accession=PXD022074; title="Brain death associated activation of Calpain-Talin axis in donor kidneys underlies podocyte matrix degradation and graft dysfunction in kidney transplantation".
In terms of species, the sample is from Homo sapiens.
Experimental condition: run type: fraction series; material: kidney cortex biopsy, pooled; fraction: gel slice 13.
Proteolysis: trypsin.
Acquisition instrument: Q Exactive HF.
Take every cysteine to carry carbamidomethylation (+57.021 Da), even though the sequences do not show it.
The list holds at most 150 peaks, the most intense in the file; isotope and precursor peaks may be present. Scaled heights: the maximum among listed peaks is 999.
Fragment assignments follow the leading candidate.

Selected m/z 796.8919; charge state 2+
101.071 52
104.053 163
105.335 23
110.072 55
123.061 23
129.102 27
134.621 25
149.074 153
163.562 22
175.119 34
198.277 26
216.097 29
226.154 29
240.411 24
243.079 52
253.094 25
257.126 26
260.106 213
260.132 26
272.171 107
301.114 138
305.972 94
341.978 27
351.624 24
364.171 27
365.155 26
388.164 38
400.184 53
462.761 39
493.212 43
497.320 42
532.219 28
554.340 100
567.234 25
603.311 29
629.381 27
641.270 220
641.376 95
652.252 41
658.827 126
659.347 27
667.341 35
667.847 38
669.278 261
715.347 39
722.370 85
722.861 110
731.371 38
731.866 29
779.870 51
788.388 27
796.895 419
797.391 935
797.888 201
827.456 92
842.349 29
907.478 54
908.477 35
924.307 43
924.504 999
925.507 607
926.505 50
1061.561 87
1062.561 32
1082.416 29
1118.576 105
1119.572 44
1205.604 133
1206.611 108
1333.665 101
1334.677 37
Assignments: y8 (924.504), y8 isotope (925.507), prec²⁺ (796.895), b6 (669.278), b2 (260.106), immonium M (104.053), y11 (1205.604), y12-NH3²⁺ (658.827), y13-NH3²⁺ (722.861), y11 isotope (1206.611), y2 (272.171), y10 (1118.576), y12 (1333.665), y5 (554.340), y6 (641.376), y7 (827.456), y9 (1061.561), y13-H2O²⁺ (722.370), immonium H (110.072), y8-NH3 (907.478), immonium Q (101.071), b2-NH3 (243.079), y8 2nd isotope (926.505), y10 isotope (1119.572), y4 (497.320), b6-NH3 (652.252), y8²⁺ (462.761), y13²⁺ (731.371), y12²⁺ isotope (667.847), b3 (388.164), y12 isotope (1334.677), y12²⁺ (667.341), y8-NH3 isotope (908.477), y1 (175.119), y9 isotope (1062.561), y13²⁺ isotope (731.866), int PK (226.154), y11²⁺ (603.311), int QS (216.097), b5 (532.219), prec-NH3²⁺ (788.388), int QQ (257.126)
Peptide matches:
* MQQSGHPWSGPKPR: 0.99
Formula: C69H105N23O19S
Precursor mass error: +0.9 ppm
Share of listed intensity explained: 66%
Bond coverage: 12 of 13
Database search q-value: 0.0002
Protein's organism: Homo sapiens
Residues whose order the peaks leave open: P11-K12